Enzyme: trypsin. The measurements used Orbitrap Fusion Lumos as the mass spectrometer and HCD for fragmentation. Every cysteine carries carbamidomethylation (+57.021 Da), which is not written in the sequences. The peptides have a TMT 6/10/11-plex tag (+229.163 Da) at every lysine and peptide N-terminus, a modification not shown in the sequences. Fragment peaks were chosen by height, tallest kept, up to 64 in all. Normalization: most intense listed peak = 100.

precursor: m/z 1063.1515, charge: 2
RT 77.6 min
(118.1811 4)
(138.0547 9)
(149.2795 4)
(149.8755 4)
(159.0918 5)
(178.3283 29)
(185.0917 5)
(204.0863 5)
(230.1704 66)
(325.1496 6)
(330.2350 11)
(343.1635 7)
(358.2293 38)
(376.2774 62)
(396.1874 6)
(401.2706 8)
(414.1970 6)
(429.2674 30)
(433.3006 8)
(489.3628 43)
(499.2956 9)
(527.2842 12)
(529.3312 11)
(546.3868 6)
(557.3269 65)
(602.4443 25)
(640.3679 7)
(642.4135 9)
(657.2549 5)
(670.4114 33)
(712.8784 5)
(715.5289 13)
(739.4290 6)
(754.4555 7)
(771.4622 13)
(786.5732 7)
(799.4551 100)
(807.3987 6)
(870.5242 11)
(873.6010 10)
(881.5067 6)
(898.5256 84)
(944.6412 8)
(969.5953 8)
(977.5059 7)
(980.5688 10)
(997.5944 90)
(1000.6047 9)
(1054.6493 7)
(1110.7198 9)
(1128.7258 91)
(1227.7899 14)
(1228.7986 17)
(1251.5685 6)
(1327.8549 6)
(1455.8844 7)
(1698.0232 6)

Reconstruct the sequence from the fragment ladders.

The precursor has m/z 1063.1515 and charge 2+, which gives a neutral mass of 2124.288 Da.

y ladder (C-terminus first), start = water + proton (19.018):
y1 376.2774: +357.2596 = K(+229.16)
y2 489.3628: +113.0854 = L/I
y3 602.4443: +113.0815 = L/I
y4 715.5289: +113.0846 = L/I
y5 786.5732: +71.0443 = A
y6 873.6010: +87.0278 = S
y7 944.6412: +71.0402 = A
y9 1128.7258: +184.0846 = a gap consistent with P + S
y10 1227.7899: +99.0641 = V
Intact peptide (MH+) less the final y ion: 897.51 = an unassigned stretch

For the b series, read from the N-terminus and start from a proton (1.007):
b1 358.2293: +357.2220 = Q with the terminal +229.16
b2 429.2674: +71.0381 = A
b3 557.3269: +128.0595 = Q
b4 670.4114: +113.0845 = L/I
b5 799.4551: +129.0437 = E
b6 898.5256: +99.0705 = V
b7 997.5944: +99.0688 = V

What the steps support is QAQLEVV<gap 184.0846>ASALLLK; they leave the rest open. Any L could be I.

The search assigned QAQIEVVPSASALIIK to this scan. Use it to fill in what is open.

PS accounts for the 184.0846 gap (calc. 184.085).
Calculated mass 2124.292 Da; observed 2124.288 Da.

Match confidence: 99%
Peak labels: y1 at 376.2774, y2 at 489.3628, y3 at 602.4443, y4 at 715.5289, y5 at 786.5732, y6 at 873.6010, y7 at 944.6412, y9 at 1128.7258, y10 at 1227.7899, b1 at 358.2293, b2 at 429.2674, b3 at 557.3269, b4 at 670.4114, b5 at 799.4551, b6 at 898.5256, b7 at 997.5944, y9-H2O at 1110.7198, b6-NH3 at 881.5067, b7-NH3 at 980.5688, a1 at 330.2350, a2 at 401.2706, a3 at 529.3312, a4 at 642.4135, a5 at 771.4622, a6 at 870.5242, a7 at 969.5953, parent-NH3++ at 1054.6493, int PS at 185.0917, int PSAS at 343.1635, int PSASA at 414.1970, int PSASAL at 527.2842, tag ion at 230.1704, y10 isotope at 1228.7986